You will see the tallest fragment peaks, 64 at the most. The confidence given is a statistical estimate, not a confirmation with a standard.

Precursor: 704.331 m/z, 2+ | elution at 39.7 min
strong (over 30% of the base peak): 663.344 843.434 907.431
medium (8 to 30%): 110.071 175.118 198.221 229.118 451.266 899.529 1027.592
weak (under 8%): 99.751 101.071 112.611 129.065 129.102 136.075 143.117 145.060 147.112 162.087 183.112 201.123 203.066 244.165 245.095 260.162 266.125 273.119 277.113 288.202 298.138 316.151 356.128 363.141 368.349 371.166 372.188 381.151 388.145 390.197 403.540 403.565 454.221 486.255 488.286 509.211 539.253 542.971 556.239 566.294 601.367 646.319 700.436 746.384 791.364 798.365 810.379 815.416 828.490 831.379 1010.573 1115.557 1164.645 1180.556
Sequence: LDSGQPM[Oxidation]PDYLR
Match confidence: 0.99
Lower-ranked matches: none found
Modified residues: oxidation on M7; Chemical formula: C60H94N16O21S; Theoretical neutral mass: 1406.6500 Da; Matched intensity: 58%; Backbone bonds with an ion: 9 of 11; Precursor neutral mass: 1406.647 Da; Order not shown by the fragments: L1-D2, G4-Q5
Marked peaks:
imm. Q 101.07
imm. Y 136.08
y(1) 175.12
a(2) 201.12
b(2) 229.12
internal-SGQ 273.12
y(2) 288.20
b(3)-H2O 298.14
b(3) 316.15
internal-DSGQ 388.15
y(3) 451.27
y(7)++ 454.22
y(4) 566.29
y(5)-NH3 646.32
y(5) 663.34
y(6)-CH4SO 746.38
y(6) 810.38
y(7)-CH4SO 843.43
y(7) 907.43
Another precursor seems to contribute: DQHQAQVIEALR, charge 2, m/z 704.37; its peaks: b(3) 381.15, b(4) 509.21, y(5) 601.37, y(6) 700.44, y(7) 828.49, y(8) 899.53, y(9) 1027.59, y(10) 1164.65

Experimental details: The biological material was derived from Schistosoma mansoni. Reanalysis of shotgun proteomics data from dissected esophageal fragments of adult Schistosoma mansoni worms, aimed at characterising esophageal gland proteins (such as MEG proteins) as potential vaccine antigens. The original design compared esophageal fragments with the posterior male body as a reference proteome. Conditions of this sample: material: esophageal fragment of adult worm; time: adult, 45 days after mouse infection. The digestion used trypsin. Mass spectrometer used: Q Exactive HF.